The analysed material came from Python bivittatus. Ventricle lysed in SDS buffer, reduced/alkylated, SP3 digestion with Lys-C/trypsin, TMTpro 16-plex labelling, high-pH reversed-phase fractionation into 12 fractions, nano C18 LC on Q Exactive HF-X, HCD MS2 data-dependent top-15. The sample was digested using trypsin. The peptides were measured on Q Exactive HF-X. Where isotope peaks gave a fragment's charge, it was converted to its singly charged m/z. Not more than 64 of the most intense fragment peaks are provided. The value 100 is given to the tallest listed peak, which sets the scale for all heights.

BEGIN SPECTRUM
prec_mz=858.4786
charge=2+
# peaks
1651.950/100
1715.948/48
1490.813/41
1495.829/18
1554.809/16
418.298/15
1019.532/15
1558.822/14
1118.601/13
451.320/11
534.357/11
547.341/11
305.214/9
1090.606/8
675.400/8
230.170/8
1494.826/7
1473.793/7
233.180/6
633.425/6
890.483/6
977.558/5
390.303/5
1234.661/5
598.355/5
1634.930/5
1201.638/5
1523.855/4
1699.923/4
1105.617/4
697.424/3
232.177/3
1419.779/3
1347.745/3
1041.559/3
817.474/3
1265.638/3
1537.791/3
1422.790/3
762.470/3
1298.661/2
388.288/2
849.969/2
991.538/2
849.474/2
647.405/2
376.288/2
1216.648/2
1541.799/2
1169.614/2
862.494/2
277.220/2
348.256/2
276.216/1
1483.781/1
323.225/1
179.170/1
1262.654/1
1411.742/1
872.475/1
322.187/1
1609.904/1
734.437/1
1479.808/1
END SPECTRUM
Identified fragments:
m/z 451.320: y1
m/z 598.355: y2
m/z 697.424: y3
m/z 1041.559: y6
m/z 1169.614: y7
m/z 1298.661: y8
m/z 418.298: b1
m/z 547.341: b2
m/z 675.400: b3
m/z 890.483: b5
m/z 1019.532: b6
m/z 1118.601: b7
m/z 1265.638: b8
m/z 534.357: y2-CH4SO
m/z 633.425: y3-CH4SO
m/z 762.470: y4-CH4SO
m/z 977.558: y6-CH4SO
m/z 1105.617: y7-CH4SO
m/z 1234.661: y8-CH4SO
m/z 872.475: b5-H2O
m/z 1201.638: b8-CH4SO
m/z 390.303: a1
m/z 647.405: a3
m/z 862.494: a5
m/z 991.538: a6
m/z 1090.606: a7
m/z 849.474: parent-H2O++
m/z 849.969: parent-NH3++
m/z 1715.948: parent
m/z 305.214: whole tag
Putative peptide: (tmtpro)-LEQSQEVM(ox)K(tmtpro) (firm)
PTMs: a TMTpro tag on the N-terminus, oxidation on M8 and a TMTpro tag on K9
Backbone bonds with an ion: 7 of 8
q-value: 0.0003
Neutral mass: 1714.943 Da
Order not fixed by the main ion series: S4-Q5